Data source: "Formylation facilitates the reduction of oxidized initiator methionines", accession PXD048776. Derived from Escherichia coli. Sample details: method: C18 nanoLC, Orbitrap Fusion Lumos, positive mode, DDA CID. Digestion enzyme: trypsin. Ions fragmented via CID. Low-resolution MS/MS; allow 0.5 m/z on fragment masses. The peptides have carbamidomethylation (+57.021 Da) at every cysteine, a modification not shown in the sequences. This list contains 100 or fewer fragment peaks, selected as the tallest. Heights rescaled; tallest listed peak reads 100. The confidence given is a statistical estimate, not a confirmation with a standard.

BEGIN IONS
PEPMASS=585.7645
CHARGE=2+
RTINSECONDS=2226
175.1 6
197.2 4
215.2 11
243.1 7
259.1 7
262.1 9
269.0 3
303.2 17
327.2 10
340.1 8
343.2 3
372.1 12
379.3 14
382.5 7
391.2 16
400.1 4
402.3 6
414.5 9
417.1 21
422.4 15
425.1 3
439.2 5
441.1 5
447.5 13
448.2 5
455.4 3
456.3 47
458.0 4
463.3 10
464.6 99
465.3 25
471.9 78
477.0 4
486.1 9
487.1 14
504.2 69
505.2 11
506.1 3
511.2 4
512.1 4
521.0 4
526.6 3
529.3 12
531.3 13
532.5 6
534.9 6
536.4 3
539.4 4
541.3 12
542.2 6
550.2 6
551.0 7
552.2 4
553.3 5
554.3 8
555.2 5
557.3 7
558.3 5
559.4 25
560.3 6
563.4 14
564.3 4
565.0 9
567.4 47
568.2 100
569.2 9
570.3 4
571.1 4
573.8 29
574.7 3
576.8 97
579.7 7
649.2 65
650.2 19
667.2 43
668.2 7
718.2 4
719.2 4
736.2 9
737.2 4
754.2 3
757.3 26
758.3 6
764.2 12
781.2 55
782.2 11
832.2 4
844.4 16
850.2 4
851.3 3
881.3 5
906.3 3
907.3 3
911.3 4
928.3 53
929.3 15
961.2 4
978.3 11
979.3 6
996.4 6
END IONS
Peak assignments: -
ID: none found